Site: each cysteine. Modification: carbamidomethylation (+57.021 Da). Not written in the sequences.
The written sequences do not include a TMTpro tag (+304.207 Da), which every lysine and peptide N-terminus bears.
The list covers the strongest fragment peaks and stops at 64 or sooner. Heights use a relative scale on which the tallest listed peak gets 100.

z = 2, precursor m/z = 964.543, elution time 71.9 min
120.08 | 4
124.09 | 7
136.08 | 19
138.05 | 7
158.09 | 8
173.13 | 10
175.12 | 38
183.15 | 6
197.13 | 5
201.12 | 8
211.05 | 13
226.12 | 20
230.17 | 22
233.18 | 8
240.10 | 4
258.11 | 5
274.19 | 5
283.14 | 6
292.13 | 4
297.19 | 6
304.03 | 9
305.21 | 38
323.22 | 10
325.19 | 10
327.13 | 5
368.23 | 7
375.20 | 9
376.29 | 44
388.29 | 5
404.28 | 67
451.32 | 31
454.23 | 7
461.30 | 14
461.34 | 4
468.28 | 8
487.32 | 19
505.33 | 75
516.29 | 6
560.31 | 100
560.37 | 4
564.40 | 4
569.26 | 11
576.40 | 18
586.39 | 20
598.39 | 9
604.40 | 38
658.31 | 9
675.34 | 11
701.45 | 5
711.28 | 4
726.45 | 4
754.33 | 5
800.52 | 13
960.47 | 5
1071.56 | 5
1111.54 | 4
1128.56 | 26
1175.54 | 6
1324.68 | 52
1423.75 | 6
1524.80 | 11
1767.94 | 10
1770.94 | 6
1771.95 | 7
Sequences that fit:
1) VTVPVPAGVEDGQTVR (prob. 99%)
Mods: only the fixed ones
Chemical formula: C78[13C]7H143N21[15N]2O27
Theoretical neutral mass: 1927.0699 Da
Matched intensity: 71%
Bond coverage: 10 of 15
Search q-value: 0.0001
Order not fixed by the main ion series: P6-A7, G8-E10, G12-T14
Peak identities:
* 158.09 = y1-NH3
* 173.13 = int TV-CO
* 175.12 = y1
* 197.13 = int VP
* 201.12 = int TV
* 226.12 = int PAG
* 274.19 = y2
* 305.21 = tag ion
* 325.19 = int VPAG
* 376.29 = a1
* 404.28 = b1
* 454.23 = int PAGVE
* 487.32 = b2-H2O
* 505.33 = b2
* 560.31 = y5
* 569.26 = int PAGVED
* 576.40 = a3
* 586.39 = b3-H2O
* 604.40 = b3
* 658.31 = y6-NH3
* 675.34 = y6
* 701.45 = b4
* 800.52 = b5
* 960.47 = y9
* 1111.54 = y11-NH3
* 1128.56 = y11
* 1324.68 = y13
* 1423.75 = y14
* 1524.80 = y15

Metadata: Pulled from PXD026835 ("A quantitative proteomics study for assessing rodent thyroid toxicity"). Derived from Rattus norvegicus. Experimental condition: strain: Wistar (RjHan:WI), male; material: liver; fraction: 2. The protease here was trypsin. Note that the data were acquired on Q Exactive HF with HCD fragmentation.